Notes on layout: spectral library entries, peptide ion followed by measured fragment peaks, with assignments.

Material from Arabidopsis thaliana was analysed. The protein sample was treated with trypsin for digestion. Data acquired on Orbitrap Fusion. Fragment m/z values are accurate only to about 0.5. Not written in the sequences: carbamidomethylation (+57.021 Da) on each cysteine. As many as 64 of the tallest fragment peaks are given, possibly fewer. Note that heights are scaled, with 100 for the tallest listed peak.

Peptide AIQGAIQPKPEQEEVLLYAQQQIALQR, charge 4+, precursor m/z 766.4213
1) 130.06[20]
2) 136.16[100] <imm Y>
3) 157.10[64] <a2 or y1-18>
4) 159.04[27]
5) 185.10[32] <b2>
6) 201.21[25]
7) 223.03[27]
8) 225.95[33]
9) 233.06[31]
10) 242.21[45]
11) 243.17[26]
12) 257.00[61]
13) 303.27[26] <y2>
14) 313.10[27] <b3>
15) 324.16[21]
16) 368.00[24]
17) 370.23[23] <b4>
18) 371.32[23]
19) 411.05[28]
20) 411.65[20]
21) 416.26[35] <y3>
22) 417.25[21]
23) 441.27[24] <b5>
24) 469.22[26] <y4-18>
25) 486.41[20]
26) 487.24[62] <y4>
27) 526.34[22] <a6>
28) 554.41[25] <b6>
29) 566.30[48]
30) 567.23[26]
31) 576.35[24]
32) 591.21[28]
33) 600.28[53] <y5>
34) 604.17[37]
35) 654.43[26]
36) 675.52[25]
37) 684.19[22]
38) 713.41[24]
39) 717.76[26]
40) 725.16[25]
41) 728.48[57] <y6>
42) 729.35[21] <y6 isotope>
43) 755.42[20]
44) 760.26[28] <b14(2+)>
45) 810.10[38] <b15(2+)>
46) 821.74[22]
47) 838.43[35] <y7-18>
48) 839.25[27]
49) 856.49[60] <y7>
50) 857.47[38] <y7 isotope>
51) 908.91[26]
52) 925.50[20]
53) 957.30[26]
54) 961.71[22]
55) 966.57[33] <y8-18>
56) 967.49[33]
57) 968.44[31]
58) 973.46[20]
59) 984.48[26] <y8>
60) 1055.44[41] <y9>
61) 1056.64[51]
62) 1133.65[23] <b11>
63) 1218.60[20] <y10>
64) 1332.87[24]
Estimated probability: 99%

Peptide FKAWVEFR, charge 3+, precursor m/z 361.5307
1) 112.13[3]
2) 115.21[5]
3) 116.15[8]
4) 120.12[100] <imm F>
5) 120.56[4]
6) 121.16[8]
7) 129.10[52]
8) 130.07[35]
9) 131.12[5]
10) 132.10[4]
11) 155.07[3]
12) 157.09[4] <y1-18>
13) 158.06[22] <y1-17>
14) 159.09[23] <imm W>
15) 170.17[5]
16) 175.11[35] <y1>
17) 176.16[3]
18) 182.09[5]
19) 183.19[4]
20) 184.15[9]
21) 185.09[10]
22) 186.06[3]
23) 187.08[7]
24) 190.17[7]
25) 191.12[3]
26) 196.13[3]
27) 200.01[3]
28) 201.16[3]
29) 207.03[5]
30) 210.11[5]
31) 211.13[3]
32) 212.16[2]
33) 217.08[7]
34) 225.13[3]
35) 228.08[8]
36) 229.16[4]
37) 230.18[7]
38) 231.13[12]
39) 232.03[3]
40) 241.07[3]
41) 249.10[9]
42) 253.15[9]
43) 258.08[10] <b2-18 or b4-18(2+)>
44) 276.12[10] <b2>
45) 280.12[21]
46) 305.14[10] <y2-17>
47) 322.15[65] <y2>
48) 323.18[9]
49) 347.18[9] <b3>
50) 386.20[9]
51) 414.23[13]
52) 416.26[8]
53) 433.23[22] <y3-18>
54) 434.17[8]
55) 451.18[53] <y3>
56) 452.22[9] <y3 isotope>
57) 505.31[5]
58) 517.32[4]
59) 533.21[4]
60) 550.32[11] <y4>
61) 551.30[4] <y4 isotope>
62) 630.48[5]
63) 736.35[6] <y5>
64) 807.44[5] <y6>
Estimated probability: 99%